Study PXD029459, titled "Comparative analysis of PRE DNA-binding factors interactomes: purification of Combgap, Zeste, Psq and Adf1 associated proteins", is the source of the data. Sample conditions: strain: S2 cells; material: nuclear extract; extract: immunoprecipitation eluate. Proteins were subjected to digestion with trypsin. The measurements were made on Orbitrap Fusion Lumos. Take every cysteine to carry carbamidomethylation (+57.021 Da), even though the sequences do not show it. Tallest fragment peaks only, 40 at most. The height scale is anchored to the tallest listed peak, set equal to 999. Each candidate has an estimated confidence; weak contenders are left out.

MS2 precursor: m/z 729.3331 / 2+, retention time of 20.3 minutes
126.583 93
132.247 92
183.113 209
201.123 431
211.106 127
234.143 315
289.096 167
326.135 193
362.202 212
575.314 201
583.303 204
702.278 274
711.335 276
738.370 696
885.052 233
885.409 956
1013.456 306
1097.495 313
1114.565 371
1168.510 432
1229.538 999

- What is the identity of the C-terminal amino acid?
  Lysine, K.

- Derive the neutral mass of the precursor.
  1456.652 Da. Working: subtract the proton mass 1.00728 from the m/z, then multiply by 2.

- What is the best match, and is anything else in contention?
  #1 EVDTQM(ox)YNVQSK: almost certain, 99%

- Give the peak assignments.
  y2 = 234.143, y3 = 362.202, y5 = 575.314, y6 = 738.370, y7 = 885.409, y8 = 1013.456, y10 = 1229.538, y9-NH3 = 1097.495, b2-H2O = 211.106, b3-H2O = 326.135, b6-H2O = 702.278, a2 = 201.123

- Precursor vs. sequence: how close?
  Expected m/z 729.3325; deviation +0.8 ppm.

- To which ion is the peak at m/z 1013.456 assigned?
  The signal at m/z 1013.456 is annotated y8: the last 8 residues (QMYNVQSK), charge 1+.